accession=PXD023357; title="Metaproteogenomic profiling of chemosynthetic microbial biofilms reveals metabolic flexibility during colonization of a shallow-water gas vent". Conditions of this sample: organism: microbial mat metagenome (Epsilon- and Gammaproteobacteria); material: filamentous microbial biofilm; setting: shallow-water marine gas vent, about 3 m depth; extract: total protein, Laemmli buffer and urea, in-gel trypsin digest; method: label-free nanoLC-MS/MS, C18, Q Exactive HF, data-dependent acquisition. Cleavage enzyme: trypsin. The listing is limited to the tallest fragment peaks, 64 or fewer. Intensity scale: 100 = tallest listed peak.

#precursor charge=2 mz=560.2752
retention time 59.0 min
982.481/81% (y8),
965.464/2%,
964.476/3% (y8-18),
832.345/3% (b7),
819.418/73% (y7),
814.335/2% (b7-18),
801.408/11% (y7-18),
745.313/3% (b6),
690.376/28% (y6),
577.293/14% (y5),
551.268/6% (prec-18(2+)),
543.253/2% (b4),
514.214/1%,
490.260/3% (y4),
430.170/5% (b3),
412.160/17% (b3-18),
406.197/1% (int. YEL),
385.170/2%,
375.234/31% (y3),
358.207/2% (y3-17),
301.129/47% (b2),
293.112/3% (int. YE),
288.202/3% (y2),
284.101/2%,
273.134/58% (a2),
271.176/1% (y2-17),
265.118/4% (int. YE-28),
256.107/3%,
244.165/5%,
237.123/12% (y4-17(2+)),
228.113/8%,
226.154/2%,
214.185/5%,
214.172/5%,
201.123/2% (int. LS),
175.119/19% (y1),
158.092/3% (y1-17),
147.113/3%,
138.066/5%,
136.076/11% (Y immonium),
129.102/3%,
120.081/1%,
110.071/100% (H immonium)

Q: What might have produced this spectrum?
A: HYELSDSIR (firm)